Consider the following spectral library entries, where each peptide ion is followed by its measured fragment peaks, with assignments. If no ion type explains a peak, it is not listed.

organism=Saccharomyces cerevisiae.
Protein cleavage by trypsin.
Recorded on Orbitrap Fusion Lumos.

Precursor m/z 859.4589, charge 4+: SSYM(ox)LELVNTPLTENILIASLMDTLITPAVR
136.076 [167] "immonium Y"
175.119 [88] "y1"
216.097 [48] "internal NT"
320.123 [43] "b3-H2O"
338.134 [49] "b3"
425.249 [52] "y4-NH3"
442.276 [456] "y4"
485.169 [90] "b4"
543.324 [613] "y5"
555.277 [74] "internal PLTEN"
598.252 [77] "b5"
656.408 [999] "y6"
668.360 [123] "internal PLTENI"
709.285 [73] "b6-H2O"
727.296 [205] "b6"
769.491 [272] "y7"
822.369 [77] "b7-H2O"
840.379 [200] "b7"
870.540 [204] "y8"
911.450 [82] "a8"
921.438 [56] "b8-H2O"
939.447 [181] "b8"
967.557 [69] "y9-H2O"
985.567 [430] "y9"
1098.597 [76] "y10-H2O"
1116.606 [416] "y10"
1136.526 [46] "b10-H2O"
1154.541 [138] "b10"
1229.683 [59] "y11"
1316.725 [114] "y12"
ID confidence: 99%

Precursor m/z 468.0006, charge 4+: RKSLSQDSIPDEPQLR
175.119 [316] "y1"
257.160 [453] "y4++"
288.201 [89] "y2"
342.129 [145] "internal PDE"
408.221 [106] "b7++"
416.261 [198] "y3"
418.716 [223] "y7-H2O++"
442.731 [166] "b8-H2O++"
451.737 [172] "b8++"
499.275 [114] "b9-H2O++"
508.280 [169] "b9++"
513.314 [999] "y4"
624.347 [185] "y5-H2O"
642.355 [291] "y5"
757.384 [264] "y6"
854.437 [176] "y7"
884.459 [156] "b8-H2O"
902.468 [214] "b8"
987.558 [120] "a9"
1015.551 [224] "b9"
ID confidence: 99%

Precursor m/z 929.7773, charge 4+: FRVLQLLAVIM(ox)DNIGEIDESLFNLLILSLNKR
120.081 [58] "immonium F"
175.119 [72] "y1"
230.077 [49] "internal DN"
261.126 [52] "internal IM(ox)"
263.069 [75] "internal M(ox)D"
341.219 [62] "internal VLQ"
376.153 [44] "internal IM(ox)D"
377.112 [104] "internal M(ox)DN"
417.256 [71] "y3"
435.781 [96] "b7++"
471.299 [99] "b8++"
490.197 [110] "internal IM(ox)DN"
520.835 [74] "b9++"
530.340 [69] "y4"
617.373 [279] "y5"
644.387 [127] "b5"
729.479 [44] "a6"
730.457 [426] "y6"
757.473 [247] "b6"
821.976 [79] "b14++"
822.477 [105] "b14++ iso1"
842.561 [47] "a7"
843.541 [340] "y7"
870.556 [326] "b7"
888.005 [146] "y15++"
913.599 [96] "a8"
941.593 [767] "b8"
944.546 [151] "y16++"
945.051 [205] "y16++ iso1"
956.625 [385] "y8"
1009.073 [89] "y17++"
1012.666 [205] "a9"
1037.581 [658] "y18++"
1038.082 [999] "y18++ iso1"
1040.661 [930] "b9"
1069.710 [142] "y9"
1094.119 [100] "y19++"
1094.625 [159] "y19++ iso1"
1125.750 [109] "a10"
1151.144 [46] "y20++"
1151.644 [103] "y20++ iso1"
1153.745 [350] "b10"
1183.753 [250] "y10"
1208.657 [117] "y21++"
1282.178 [92] "y22++"
1300.782 [45] "b11"
1330.829 [211] "y11"
1443.901 [60] "y12"
1444.907 [62] "y12 iso1"
1530.938 [85] "y13"
1531.941 [94] "y13 iso1"
1659.980 [54] "y14"
1775.009 [54] "y15"
1776.008 [84] "y31-H2O++"
ID confidence: 99%

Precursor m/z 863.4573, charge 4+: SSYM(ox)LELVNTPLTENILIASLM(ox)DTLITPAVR
136.076 [70] "immonium Y"
175.119 [75] "y1"
199.180 [52] "internal IL-CO"
216.098 [50] "internal NT"
227.175 [48] "internal IL"
263.069 [80] "internal M(ox)D"
320.124 [67] "b3-H2O"
338.135 [50] "b3"
345.140 [46] "internal TEN"
346.107 [51] "internal M(ox)DT-H2O"
364.117 [47] "internal M(ox)DT"
425.250 [46] "y4-NH3"
441.236 [43] "internal PLTE"
442.277 [576] "y4"
458.225 [45] "internal LTEN"
485.170 [150] "b4"
543.325 [888] "y5"
555.277 [126] "internal PLTEN"
570.259 [43] "a5"
598.254 [105] "b5"
656.409 [999] "y6"
663.297 [48] "b6-CH4SO"
668.362 [159] "internal PLTENI"
709.285 [89] "b6-H2O"
727.296 [228] "b6"
769.492 [397] "y7"
776.381 [47] "b7-CH4SO"
822.371 [103] "b7-H2O"
840.380 [265] "b7"
870.540 [258] "y8"
911.452 [48] "a8"
921.437 [70] "b8-H2O"
939.448 [227] "b8"
967.561 [47] "y9-H2O"
985.567 [397] "y9"
1053.491 [62] "b9"
1068.606 [140] "y10-CH4SO"
1132.603 [238] "y10"
1154.538 [126] "b10"
1245.689 [49] "y11"
1268.717 [58] "y12-CH4SO"
1332.720 [104] "y12"
1339.756 [74] "y13-CH4SO"
1403.755 [116] "y13"
1516.843 [54] "y14"
1629.922 [47] "y15"
ID confidence: 99%